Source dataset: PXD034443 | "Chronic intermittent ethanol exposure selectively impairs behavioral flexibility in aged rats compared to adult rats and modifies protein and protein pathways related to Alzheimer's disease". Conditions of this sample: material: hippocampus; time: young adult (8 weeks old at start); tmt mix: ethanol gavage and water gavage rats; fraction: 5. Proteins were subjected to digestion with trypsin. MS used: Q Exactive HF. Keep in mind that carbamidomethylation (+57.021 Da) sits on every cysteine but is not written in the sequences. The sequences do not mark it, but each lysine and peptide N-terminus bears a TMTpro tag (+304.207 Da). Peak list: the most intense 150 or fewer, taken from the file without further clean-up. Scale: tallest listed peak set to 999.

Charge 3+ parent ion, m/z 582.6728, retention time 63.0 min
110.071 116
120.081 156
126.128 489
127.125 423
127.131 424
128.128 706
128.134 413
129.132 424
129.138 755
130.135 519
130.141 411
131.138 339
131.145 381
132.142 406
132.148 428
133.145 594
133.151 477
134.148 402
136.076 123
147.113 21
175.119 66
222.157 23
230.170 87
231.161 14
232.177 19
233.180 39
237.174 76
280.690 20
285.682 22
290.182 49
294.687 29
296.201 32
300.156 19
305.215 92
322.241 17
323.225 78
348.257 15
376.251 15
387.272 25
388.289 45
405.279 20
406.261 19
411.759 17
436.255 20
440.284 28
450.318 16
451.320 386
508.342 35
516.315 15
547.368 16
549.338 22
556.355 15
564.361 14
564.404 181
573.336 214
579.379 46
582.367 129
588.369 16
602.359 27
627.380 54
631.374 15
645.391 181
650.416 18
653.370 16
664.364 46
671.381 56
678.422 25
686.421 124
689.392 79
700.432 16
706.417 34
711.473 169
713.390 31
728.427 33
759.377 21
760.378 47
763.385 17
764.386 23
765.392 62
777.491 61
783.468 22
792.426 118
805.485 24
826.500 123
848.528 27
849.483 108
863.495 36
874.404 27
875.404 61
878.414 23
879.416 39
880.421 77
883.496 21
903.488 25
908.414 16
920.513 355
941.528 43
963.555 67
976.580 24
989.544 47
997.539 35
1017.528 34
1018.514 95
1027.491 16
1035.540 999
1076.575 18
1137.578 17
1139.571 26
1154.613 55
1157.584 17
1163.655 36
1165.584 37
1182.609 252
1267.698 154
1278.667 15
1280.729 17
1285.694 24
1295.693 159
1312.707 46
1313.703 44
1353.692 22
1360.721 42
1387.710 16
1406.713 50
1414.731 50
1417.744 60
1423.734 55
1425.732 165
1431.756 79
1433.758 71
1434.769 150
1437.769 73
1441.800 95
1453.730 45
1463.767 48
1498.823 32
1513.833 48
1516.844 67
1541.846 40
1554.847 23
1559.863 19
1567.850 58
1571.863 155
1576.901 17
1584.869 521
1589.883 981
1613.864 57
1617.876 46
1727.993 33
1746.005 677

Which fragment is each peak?
y1 = 451.320, y2 = 564.404, y3 = 711.473, y4 = 826.500, y5 = 941.528, y9 = 1285.694, b1++ = 231.161, b4 = 706.417, b5 = 805.485, b6 = 920.513, b7 = 1035.540, b8 = 1182.609, b9 = 1295.693, y9-H2O = 1267.698, b3-NH3 = 602.359, b4-NH3 = 689.392, b6-NH3 = 903.488, b7-H2O = 1017.528, b7-NH3 = 1018.514, b8-NH3 = 1165.584, b9-NH3 = 1278.667, a4 = 678.422, a5 = 777.491, a8 = 1154.613, p = 1746.005, imm. F = 120.081, tag ion = 305.215, tag reporter = 126.128, tag reporter = 127.125, tag reporter = 127.131, tag reporter = 128.128, tag reporter = 128.134, tag reporter = 129.132, tag reporter = 129.138, tag reporter = 130.135, tag reporter = 130.141, tag reporter = 131.138, tag reporter = 131.145, tag reporter = 132.142, tag reporter = 132.148, tag reporter = 133.145, tag reporter = 133.151, tag reporter = 134.148

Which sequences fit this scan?
RGTSVDDFLK (prob. 99%)

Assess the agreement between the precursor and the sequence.
Calc. m/z 582.6729, error -0.2 ppm.

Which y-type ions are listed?
y1, y2, y3, y4, y5 and y9.

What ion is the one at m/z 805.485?
The peak at m/z 805.485 is b5: the first 5 residues (RGTSV), charge 1+.

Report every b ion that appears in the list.
b1, b4, b5, b6, b7, b8 and b9.